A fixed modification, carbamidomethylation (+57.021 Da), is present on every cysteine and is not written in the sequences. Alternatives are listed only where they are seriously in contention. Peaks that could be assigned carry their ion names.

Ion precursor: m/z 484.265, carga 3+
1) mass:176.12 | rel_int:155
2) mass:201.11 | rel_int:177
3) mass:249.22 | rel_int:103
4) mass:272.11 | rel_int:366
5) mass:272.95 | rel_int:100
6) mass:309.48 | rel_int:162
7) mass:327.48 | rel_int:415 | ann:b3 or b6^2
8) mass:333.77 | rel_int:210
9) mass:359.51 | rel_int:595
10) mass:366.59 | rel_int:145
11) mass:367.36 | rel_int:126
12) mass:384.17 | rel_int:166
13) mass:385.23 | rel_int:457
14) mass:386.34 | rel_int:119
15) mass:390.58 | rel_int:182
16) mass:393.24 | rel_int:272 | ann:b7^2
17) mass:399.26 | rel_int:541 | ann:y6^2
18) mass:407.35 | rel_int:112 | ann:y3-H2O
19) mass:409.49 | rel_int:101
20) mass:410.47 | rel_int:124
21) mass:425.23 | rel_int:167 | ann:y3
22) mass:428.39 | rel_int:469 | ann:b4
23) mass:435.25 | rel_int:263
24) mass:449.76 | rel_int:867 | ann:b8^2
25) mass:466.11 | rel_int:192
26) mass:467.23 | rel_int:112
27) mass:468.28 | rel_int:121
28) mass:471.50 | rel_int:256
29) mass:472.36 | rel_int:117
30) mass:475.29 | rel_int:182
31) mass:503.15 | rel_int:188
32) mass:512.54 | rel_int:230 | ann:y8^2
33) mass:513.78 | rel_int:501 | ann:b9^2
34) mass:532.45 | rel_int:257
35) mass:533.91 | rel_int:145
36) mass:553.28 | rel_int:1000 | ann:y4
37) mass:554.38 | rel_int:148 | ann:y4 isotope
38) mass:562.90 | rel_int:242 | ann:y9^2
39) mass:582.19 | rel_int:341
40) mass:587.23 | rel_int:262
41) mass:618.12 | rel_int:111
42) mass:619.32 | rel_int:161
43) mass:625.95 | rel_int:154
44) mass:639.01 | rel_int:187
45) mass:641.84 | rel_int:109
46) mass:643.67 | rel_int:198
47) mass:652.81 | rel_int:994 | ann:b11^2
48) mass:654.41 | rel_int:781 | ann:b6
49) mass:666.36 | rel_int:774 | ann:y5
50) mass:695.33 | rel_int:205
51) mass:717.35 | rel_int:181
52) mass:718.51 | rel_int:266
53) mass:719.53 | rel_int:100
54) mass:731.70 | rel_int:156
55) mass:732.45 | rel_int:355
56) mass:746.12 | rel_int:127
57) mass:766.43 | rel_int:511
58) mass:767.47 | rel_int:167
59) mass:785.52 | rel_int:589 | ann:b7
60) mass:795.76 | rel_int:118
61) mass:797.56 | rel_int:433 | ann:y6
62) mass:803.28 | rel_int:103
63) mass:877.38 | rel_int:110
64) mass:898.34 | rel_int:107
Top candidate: KVVTPEMLQFMK
Confidence: 0.99
Elemental formula: C66H111N15O17S2 | Bonds covered: 7 of 11 | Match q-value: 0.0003 | Residues whose order the peaks leave open: K1-V3, P5-E6, F10-M11

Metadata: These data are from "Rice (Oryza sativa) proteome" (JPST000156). Source species: Oryza sativa. Recorded for this sample: material: undifferentiated cultured cells; extract: tryptic digest. Proteolytic enzyme: trypsin. Spectra from LTQ Orbitrap. Fragment m/z values are accurate only to about 0.5.